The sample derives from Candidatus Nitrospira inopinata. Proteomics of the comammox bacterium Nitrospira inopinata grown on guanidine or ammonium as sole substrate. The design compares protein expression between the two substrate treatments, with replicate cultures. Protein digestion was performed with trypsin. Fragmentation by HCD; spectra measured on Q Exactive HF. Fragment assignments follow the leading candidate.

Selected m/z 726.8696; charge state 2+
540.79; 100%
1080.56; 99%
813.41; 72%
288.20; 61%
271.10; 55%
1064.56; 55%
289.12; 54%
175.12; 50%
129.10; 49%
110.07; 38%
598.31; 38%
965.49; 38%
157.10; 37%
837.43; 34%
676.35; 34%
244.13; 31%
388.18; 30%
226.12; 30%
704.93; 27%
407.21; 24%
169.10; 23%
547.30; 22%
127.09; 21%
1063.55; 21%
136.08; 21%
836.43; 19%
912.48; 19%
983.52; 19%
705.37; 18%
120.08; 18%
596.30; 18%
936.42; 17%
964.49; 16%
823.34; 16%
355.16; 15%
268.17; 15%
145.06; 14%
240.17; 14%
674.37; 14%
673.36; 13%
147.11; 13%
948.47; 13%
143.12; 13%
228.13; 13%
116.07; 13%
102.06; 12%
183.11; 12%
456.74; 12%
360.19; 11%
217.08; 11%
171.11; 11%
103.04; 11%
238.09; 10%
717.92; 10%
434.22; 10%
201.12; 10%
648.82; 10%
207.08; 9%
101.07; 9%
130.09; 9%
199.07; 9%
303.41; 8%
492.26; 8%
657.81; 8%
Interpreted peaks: immonium Q = 101.07 | immonium E = 102.06 | immonium H = 110.07 | a1 = 129.10 | internal AV-CO = 143.12 | b1 = 157.10 | internal PA = 169.10 | internal AV = 171.11 | y1 = 175.12 | internal SE-H2O = 199.07 | internal SE = 217.08 | b2-H2O = 226.12 | b2 = 244.13 | internal PAV = 268.17 | b3-H2O = 355.16 | y6^2 = 407.21 | y3 = 434.22 | y7^2 = 456.74 | y8^2 = 492.26 | y9^2 = 540.79 | y4 = 547.30 | y10-H2O^2 = 596.30 | y11^2 = 648.82 | y5 = 676.35 | y6 = 813.41 | y7 = 912.48 | y8 = 983.52 | y9 = 1080.56
Candidates:
1. (+43.01)-LSEPAVHELMQR: 0.85
2. another sequence or form: 0.15
Elemental formula: C61H101N19O20S | Calculated monoisotopic mass: 1451.7191 Da | Bond coverage: 10 of 11 | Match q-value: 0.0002 | Protein match: 2-methylcitrate dehydratase (prpD, A0A0S4KNH1) | Position in protein: 372-383 | Taxon: Candidatus Nitrospira | Neutral mass: 1451.725 Da